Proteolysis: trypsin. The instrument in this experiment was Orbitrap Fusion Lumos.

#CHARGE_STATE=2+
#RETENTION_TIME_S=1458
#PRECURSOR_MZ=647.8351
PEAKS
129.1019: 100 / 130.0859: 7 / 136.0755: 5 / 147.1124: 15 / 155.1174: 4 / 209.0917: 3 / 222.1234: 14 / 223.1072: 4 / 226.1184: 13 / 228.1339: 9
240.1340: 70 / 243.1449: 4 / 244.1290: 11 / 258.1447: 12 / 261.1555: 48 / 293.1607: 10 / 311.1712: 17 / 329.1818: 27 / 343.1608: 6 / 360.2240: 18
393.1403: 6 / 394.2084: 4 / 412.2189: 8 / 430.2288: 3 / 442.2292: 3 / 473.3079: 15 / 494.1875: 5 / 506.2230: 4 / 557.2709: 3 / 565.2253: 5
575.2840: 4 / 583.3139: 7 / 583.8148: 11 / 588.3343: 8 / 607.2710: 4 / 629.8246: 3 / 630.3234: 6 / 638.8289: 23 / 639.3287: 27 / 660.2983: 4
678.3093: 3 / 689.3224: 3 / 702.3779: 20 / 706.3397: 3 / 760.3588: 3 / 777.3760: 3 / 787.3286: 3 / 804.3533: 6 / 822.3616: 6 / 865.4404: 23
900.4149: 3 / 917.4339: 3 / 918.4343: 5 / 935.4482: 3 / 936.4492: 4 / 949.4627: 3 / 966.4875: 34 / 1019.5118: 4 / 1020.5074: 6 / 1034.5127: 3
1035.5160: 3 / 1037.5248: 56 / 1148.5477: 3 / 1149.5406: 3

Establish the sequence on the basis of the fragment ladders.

The neutral mass of the precursor (m/z 647.8351, 2+) is 1293.656 Da.

y series, C-terminal end first, starting from the mass of water plus a proton (19.018):
y1 147.1124: +128.0946 = K
y2 261.1555: +114.0431 = N
y3 360.2240: +99.0685 = V
y4 473.3079: +113.0839 = L/I
y5 588.3343: +115.0264 = D
y6 702.3779: +114.0436 = N
y7 865.4404: +163.0625 = Y
y8 966.4875: +101.0471 = T
y9 1037.5248: +71.0373 = A
Difference between MH+ and the last y ion: 257.14 = a mass that would fit E + K, or R + T

The b-ion series, read from the N-terminus, with a start of 1.007 (one proton):
b2 258.1447: +257.1374 = a mass that would fit E + K, or R + T
b3 329.1818: +71.0371 = A
b4 430.2288: +101.0470 = T
b ion 822.3616: +392.1328 = an unassigned stretch
b ion 935.4482: +113.0866 = L/I
b ion 1034.5127: +99.0645 = V
b ion 1148.5477: +114.0350 = N
Final b -> MH+ less water: 128.10 = K

From these steps alone: (257.1374 Da)ATYNDLVNK. Any L could be I.

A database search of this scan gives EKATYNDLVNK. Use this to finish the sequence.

The gap of 257.1374 is EK, calculated 257.138.
Peptide mass: 1293.656 Da (calculated).

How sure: 99%
Peaks accounted for:
y1-H2O	129.10
y1-NH3	130.09
Imm-Y	136.08
y1	147.11
b2-H2O	240.13
y2-H2O	243.14
y2-NH3	244.13
b2	258.14
y2	261.16
b3-H2O	311.17
b3	329.18
int NDL	343.16
y3	360.22
int YND	393.14
b4-H2O	412.22
b4	430.23
int NDLV	442.23
y4	473.31
int TYND	494.19
int YNDL	506.22
b5-H2O	575.28
y10 2+	583.31
y10 2+ iso1	583.81
y5	588.33
prec-H2O 2+	638.83
prec-H2O 2+ iso1	639.33
b6-H2O	689.32
y6	702.38
b7-H2O	804.35
b7	822.36
y7	865.44
b8-H2O	917.43
b8	935.45
b8 iso1	936.45
y8-NH3	949.46
y8	966.49
y9-H2O	1019.51
y9-NH3	1020.51
b9	1034.51
b9 iso1	1035.52
y9	1037.52
b10	1148.55